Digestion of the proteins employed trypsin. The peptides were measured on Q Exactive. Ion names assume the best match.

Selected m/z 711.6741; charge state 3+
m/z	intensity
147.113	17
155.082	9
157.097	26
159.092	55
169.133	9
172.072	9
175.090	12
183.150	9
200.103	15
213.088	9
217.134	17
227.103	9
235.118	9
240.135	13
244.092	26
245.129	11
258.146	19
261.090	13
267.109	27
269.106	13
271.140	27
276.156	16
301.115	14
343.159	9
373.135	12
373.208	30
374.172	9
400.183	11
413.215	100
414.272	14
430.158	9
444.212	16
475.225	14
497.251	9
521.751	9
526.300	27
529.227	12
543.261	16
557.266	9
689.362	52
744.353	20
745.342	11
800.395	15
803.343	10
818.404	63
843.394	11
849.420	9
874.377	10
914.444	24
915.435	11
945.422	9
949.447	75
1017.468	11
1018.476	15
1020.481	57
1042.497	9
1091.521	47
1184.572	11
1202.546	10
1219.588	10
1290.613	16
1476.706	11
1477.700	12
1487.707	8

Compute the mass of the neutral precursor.
2132.000 Da, the result of (m/z minus 1.00728) times 3.

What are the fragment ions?
y1 +K: 147.113
y2 +E: 276.156
y3 +H: 413.215
y4 +I: 526.300
y5 +Y: 689.362
y6 +E: 818.404
y7 +M: 949.447
y7^2: 475.225
y8 +A: 1020.481
y9 +A: 1091.521
y10 +Q: 1219.588
y11 +A: 1290.613
y12 +W: 1476.706
y17^2: 1017.468
b2 +VG: 157.097
b3 +N: 271.140
b4 +E: 400.183
b5 +E: 529.227
b7 +KW: 843.394
b8 +A: 914.444
b9 +Q: 1042.497
b9^2: 521.751
b10^2 +A: 557.266
b11 +A: 1184.572
y2-H2O: 258.146
y6-H2O: 800.395
y10-NH3: 1202.546
internal GN: 172.072
internal AQ: 200.103
internal NE: 244.092
internal ME: 261.090
internal HE: 267.109
internal GNE: 301.115
internal NEE: 373.135
internal GNEE: 430.158
imm W: 159.092
y12 M+1: 1477.700

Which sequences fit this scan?
VGNEEKWAQAAMEYIHEK
Est. probability: 0.99

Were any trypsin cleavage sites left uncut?
The missed-cleavage count is 1, with no cut after K6.

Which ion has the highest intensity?
At m/z 413.215 the ion is y3, which denotes the last 3 residues (HEK), charge 1+.

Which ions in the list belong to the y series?
y1, y2, y3, y4, y5, y6, y7, y8, y9, y10, y11, y12 and y17.